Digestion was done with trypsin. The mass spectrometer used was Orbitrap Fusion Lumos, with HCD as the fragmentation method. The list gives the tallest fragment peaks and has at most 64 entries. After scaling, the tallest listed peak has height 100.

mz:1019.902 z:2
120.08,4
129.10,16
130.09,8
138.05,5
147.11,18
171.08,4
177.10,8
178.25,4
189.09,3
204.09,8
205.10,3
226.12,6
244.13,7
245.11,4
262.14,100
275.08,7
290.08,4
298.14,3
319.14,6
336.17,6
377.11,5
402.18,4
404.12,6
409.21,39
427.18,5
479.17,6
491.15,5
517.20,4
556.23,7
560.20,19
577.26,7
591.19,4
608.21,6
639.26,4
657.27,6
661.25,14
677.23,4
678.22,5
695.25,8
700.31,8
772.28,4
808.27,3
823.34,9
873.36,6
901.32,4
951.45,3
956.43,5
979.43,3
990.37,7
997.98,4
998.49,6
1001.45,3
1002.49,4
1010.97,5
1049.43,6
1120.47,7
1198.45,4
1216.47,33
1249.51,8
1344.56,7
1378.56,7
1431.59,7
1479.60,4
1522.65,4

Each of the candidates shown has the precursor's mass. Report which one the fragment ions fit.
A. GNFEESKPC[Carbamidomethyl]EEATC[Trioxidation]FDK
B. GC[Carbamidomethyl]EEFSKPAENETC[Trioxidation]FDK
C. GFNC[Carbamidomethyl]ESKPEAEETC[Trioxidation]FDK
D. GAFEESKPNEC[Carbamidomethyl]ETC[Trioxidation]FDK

GFNC[Carbamidomethyl]ESKPEAEETC[Trioxidation]FDK, choice C.

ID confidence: 90%
Annotation:
* 120.08 = Imm-F
* 129.10 = y1-18
* 130.09 = y1-17
* 147.11 = y1
* 177.10 = a2
* 205.10 = b2
* 244.13 = y2-18
* 245.11 = y2-17
* 262.14 = y2
* 275.08 = int. NC[Carbamidomethyl]
* 290.08 = int. C[Carbamidomethyl]E
* 298.14 = int. PEA
* 319.14 = b3
* 377.11 = int. C[Carbamidomethyl]ES
* 404.12 = int. NC[Carbamidomethyl]E
* 409.21 = y3
* 427.18 = int. PEAE
* 479.17 = b4
* 491.15 = int. NC[Carbamidomethyl]ES
* 556.23 = int. PEAEE
* 560.20 = y4
* 591.19 = b5-17
* 608.21 = b5
* 657.27 = int. PEAEET
* 661.25 = y5
* 677.23 = b6-18
* 678.22 = b6-17
* 695.25 = b6
* 772.28 = y6-18
* 823.34 = b7
* 901.32 = y7-18
* 990.37 = y8
* 1049.43 = b9
* 1120.47 = b10
* 1198.45 = y10-18
* 1216.47 = y10
* 1249.51 = b11
* 1344.56 = y11
* 1378.56 = b12
* 1431.59 = y12
* 1479.60 = b13